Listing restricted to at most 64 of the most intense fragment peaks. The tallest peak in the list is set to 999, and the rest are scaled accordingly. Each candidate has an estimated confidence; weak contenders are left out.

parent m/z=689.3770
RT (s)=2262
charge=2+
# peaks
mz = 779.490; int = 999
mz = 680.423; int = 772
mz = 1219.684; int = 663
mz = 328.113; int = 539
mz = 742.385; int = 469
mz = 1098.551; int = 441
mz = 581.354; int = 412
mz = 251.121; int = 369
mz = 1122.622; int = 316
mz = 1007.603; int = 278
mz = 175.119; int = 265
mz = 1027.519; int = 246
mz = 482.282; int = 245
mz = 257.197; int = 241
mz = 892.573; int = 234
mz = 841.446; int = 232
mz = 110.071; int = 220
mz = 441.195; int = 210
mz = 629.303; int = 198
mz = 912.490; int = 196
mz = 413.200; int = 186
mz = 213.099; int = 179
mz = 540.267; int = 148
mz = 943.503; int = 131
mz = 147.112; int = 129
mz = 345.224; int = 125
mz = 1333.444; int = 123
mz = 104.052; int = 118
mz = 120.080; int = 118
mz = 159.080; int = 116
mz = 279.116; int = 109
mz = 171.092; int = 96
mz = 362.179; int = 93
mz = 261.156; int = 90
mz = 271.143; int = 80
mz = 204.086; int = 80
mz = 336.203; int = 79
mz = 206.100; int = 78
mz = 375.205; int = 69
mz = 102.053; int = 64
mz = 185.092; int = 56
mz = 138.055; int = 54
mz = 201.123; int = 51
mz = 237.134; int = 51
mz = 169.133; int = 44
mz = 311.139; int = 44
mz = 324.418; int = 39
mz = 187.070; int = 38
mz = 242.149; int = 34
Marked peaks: 175.119 [y1 +R], 345.224 [y3 +GL], 482.282 [y4 +H], 581.354 [y5 +V], 680.423 [y6 +V], 779.490 [y7 +V], 892.573 [y8 +I], 1007.603 [y9 +D], 1122.622 [y10 +D], 1219.684 [y11 +P], 185.092 [internal-SP], 237.134 [internal-VH], 328.113 [internal-PDD], 336.203 [internal-VVH], 441.195 [internal-PDDI], 540.267 [internal-PDDIV], 110.071 [immonium H]
Match: ASPDDIVVVHGLR (very high)
Mods: none
Molecular formula: C60H100N18O19
Calculated mass: 1376.7412 Da
Precursor mass error: -1.3 ppm
Intensity explained: 55%
Neutral mass: 1376.739 Da
Order not fixed by the main ion series: A1-S2, G11-L12
Looks chimeric with: MFADAVLSTHER, 2+, precursor 688.84. Ions: 279.116 [b2], 629.303 [y5], 742.385 [y6], 912.490 [y8], 1027.519 [y9], 1098.551 [y10]

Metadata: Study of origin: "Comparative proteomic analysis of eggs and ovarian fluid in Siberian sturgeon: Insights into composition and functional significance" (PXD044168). The sample originates from Acipenser baerii. enzyme=trypsin. The mass spectrometer used for acquisition was Orbitrap Exploris 480.